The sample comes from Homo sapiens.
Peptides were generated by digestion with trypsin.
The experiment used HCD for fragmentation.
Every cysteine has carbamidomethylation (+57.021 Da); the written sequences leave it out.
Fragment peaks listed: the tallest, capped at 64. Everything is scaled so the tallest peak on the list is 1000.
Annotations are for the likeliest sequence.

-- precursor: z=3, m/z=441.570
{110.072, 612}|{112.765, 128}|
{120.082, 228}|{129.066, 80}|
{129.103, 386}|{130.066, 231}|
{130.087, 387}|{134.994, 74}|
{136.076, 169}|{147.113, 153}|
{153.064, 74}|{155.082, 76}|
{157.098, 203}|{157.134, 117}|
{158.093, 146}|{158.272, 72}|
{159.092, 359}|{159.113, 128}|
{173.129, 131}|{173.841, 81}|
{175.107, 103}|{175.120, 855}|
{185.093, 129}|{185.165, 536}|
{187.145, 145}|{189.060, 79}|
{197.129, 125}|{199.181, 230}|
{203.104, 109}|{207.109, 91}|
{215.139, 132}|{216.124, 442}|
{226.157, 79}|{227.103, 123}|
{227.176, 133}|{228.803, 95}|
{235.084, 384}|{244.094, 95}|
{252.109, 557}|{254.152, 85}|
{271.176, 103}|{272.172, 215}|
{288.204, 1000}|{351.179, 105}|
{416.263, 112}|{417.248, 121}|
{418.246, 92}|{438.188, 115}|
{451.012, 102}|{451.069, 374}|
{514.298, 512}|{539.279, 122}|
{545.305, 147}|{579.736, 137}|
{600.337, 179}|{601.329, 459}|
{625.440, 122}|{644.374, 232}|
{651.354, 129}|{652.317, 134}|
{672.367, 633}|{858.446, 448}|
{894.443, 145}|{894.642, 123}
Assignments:
m/z 110.072: imm H
m/z 157.098: int. SP-CO
m/z 158.093: y1-NH3
m/z 159.092: imm W
m/z 175.120: y1
m/z 185.093: int. SP
m/z 185.165: a2
m/z 227.103: int. PE
m/z 252.109: int. NH
m/z 271.176: y2-NH3
m/z 288.204: y2
m/z 351.179: int. VNH
m/z 417.248: y3
m/z 438.188: int. NHW
m/z 514.298: y4
m/z 601.329: y5
m/z 672.367: y6
m/z 858.446: y7
Peptide matches: {"IVNHWASPELR picked at isotope +1": "60%", "IVN[+0.9840]HWASPELR": "30%"}
Either deamidation, or the instrument picked a heavier isotope.
Protein: Protein transport protein Sec16A (SEC16A, O15027); Position in protein: 308-318; Species: Homo sapiens; Observed mass: 1321.688 Da (M+1 peak)